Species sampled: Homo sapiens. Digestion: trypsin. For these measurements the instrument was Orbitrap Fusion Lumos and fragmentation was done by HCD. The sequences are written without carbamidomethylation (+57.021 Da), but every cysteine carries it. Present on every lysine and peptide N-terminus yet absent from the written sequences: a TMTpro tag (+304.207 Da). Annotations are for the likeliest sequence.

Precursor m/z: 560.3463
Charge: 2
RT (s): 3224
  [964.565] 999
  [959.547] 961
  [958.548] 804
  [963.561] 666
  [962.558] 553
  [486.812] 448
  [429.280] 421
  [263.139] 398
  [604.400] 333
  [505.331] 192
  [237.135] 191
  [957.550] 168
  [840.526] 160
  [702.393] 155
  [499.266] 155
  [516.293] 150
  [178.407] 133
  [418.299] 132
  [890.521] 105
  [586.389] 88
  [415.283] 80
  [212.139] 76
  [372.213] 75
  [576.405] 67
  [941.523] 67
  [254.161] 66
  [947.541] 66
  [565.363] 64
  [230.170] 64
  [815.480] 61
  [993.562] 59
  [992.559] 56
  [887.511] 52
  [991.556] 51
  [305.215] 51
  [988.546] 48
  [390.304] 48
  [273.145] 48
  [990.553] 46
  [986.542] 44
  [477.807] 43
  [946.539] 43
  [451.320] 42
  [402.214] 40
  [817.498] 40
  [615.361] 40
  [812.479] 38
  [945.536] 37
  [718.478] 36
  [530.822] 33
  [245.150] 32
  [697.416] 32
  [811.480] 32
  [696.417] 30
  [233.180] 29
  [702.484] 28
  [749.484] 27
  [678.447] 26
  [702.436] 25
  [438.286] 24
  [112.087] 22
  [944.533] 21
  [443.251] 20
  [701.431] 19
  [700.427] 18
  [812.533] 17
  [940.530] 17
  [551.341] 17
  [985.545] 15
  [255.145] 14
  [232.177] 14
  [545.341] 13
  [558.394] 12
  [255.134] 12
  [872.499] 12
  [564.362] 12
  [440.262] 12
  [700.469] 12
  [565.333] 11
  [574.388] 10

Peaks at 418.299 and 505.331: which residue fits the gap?
Gap of 87.032 observed, consistent with residue mass 87.032 for serine (S).

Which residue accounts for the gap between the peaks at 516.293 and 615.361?
The spacing of 99.068 matches valine (V), whose residue mass is 99.068.

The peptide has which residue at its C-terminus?
That is phenylalanine (F).

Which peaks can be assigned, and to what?
112.087 → R-NH3 immonium
263.139 → y2
305.215 → tag ion
390.304 → a1
402.214 → y3-NH3
418.299 → b1
429.280 → b5²⁺
440.262 → int(SVPR)
477.807 → b6²⁺
499.266 → y4-NH3
505.331 → b2
516.293 → y4
551.341 → p-H2O²⁺
576.405 → a3
586.389 → b3-H2O
604.400 → b3
615.361 → y5
702.393 → y6
840.526 → b5-NH3

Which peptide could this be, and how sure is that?
LSVPRPF (probable)